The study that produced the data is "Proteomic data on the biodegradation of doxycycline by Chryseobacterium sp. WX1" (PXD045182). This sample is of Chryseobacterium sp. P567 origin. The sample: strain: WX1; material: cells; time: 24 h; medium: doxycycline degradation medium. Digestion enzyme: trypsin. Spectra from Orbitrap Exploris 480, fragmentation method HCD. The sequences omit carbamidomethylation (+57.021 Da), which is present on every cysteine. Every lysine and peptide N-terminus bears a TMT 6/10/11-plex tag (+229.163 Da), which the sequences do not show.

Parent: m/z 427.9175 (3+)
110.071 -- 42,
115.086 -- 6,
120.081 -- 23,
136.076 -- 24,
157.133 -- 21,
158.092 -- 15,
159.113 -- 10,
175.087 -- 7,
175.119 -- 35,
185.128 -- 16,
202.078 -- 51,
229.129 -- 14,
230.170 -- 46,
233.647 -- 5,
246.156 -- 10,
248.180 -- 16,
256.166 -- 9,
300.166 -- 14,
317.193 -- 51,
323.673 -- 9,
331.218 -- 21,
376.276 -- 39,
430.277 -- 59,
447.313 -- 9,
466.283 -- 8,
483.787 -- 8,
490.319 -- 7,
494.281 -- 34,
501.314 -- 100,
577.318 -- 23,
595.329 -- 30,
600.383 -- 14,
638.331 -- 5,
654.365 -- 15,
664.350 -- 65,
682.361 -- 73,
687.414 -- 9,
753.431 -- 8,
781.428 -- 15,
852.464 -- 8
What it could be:
1. TYTSVALAAR, 0.99
Elemental formula: C54[13C]4H97N14[15N]O17
Monoisotopic mass: 1280.7291 Da
Error: +1.2 ppm
Intensity explained: 75%
Precursor neutral mass: 1280.731 Da
Fragment assignments: 136.076 is immonium Y, 157.133 is internal-AL-CO, 158.092 is y1-NH3, 175.119 is y1, 185.128 is internal-AL, 229.129 is y2-NH3, 230.170 is intact tag, 246.156 is y2, 256.166 is internal-ALA, 300.166 is y3-NH3, 317.193 is y3, 331.218 is b1, 430.277 is y4, 466.283 is a2, 494.281 is b2, 501.314 is y5, 577.318 is b3-H2O, 595.329 is b3, 600.383 is y6, 654.365 is a4, 664.350 is b4-H2O, 682.361 is b4, 687.414 is y7, 753.431 is a5, 781.428 is b5, 852.464 is b6